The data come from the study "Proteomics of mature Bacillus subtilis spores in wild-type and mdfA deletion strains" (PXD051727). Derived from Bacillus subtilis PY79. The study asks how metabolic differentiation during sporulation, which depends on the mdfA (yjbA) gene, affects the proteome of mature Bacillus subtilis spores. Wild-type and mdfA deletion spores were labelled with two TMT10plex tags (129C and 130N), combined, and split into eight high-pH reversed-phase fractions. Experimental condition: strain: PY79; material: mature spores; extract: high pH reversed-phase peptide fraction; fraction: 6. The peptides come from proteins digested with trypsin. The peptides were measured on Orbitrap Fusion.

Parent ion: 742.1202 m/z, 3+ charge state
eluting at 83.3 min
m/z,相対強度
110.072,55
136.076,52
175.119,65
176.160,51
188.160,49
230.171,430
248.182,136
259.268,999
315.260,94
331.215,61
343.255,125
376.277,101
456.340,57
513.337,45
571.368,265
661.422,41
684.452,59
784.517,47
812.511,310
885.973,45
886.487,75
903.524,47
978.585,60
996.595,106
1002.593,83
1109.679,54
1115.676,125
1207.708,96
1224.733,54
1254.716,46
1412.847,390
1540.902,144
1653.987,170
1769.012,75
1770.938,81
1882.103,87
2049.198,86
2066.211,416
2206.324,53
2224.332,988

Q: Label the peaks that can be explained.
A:
| m/z | ion |
|---|---|
| 175.12 | y1 |
| 661.42 | y3 |
| 331.22 | y3++ |
| 903.52 | y5 |
| 1002.59 | y6 |
| 1115.68 | y7 |
| 1412.85 | y10 |
| 1540.90 | y12 |
| 1653.99 | y13 |
| 1769.01 | y14 |
| 1882.10 | y15 |
| 343.26 | b1 |
| 456.34 | b2 |
| 571.37 | b3 |
| 684.45 | b4 |
| 812.51 | b6 |
| 996.60 | b8 |
| 1109.68 | b9 |
| 978.59 | b8-H2O |
| 315.26 | a1 |
| 784.52 | a6 |
| 230.17 | intact tag |

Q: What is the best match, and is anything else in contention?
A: (tmt)-LLDLGAPSIIVQNEK(tmt)R - 0.99

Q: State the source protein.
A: DNA-directed RNA polymerase subunit beta' (rpoC, P37871), residues 271 to 286.

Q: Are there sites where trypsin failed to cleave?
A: 1; cleavage was missed after K15.

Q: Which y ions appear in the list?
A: y1, y3, y5, y6, y7, y10, y12, y13, y14 and y15.